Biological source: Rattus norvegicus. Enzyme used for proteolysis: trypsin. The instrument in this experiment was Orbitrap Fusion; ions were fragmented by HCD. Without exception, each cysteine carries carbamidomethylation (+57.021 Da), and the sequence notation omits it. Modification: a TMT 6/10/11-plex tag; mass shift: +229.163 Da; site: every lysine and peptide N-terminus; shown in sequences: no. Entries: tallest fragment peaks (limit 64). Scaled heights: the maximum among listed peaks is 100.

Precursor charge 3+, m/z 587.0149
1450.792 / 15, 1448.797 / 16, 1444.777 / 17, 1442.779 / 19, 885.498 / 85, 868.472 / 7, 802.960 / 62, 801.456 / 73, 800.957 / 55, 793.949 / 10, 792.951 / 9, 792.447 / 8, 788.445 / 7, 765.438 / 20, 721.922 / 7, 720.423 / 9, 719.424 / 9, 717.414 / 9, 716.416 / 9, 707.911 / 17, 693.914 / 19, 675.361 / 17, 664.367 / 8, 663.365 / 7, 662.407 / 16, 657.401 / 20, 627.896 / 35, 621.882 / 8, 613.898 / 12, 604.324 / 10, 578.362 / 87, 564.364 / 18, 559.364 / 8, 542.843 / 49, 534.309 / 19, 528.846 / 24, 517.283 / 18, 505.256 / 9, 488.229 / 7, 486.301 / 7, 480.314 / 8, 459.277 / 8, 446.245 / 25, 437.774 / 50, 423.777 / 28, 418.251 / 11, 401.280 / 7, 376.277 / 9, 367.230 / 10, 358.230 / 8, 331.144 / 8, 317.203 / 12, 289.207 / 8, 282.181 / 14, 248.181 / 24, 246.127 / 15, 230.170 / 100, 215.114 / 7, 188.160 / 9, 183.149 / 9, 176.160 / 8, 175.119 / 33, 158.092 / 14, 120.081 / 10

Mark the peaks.
230.17	tag ion
578.36	b7^2
885.50	y8
437.77	b4^2
542.84	b6^2
627.90	b8^2
175.12	y1
446.25	b2
657.40	y10^2
517.28	b3
675.36	y6
707.91	b9^2
282.18	internal PLA
158.09	y1-NH3
317.20	b1
418.25	a2
604.32	y5
505.26	y4
621.88	y9^2
331.14	internal AVC
289.21	a1
868.47	y8-NH3
788.45	y7
486.30	b5^2
721.92	y11^2
215.11	y2-NH3
488.23	y4-NH3

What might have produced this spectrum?
SEAKPLAVCLGR, 0.99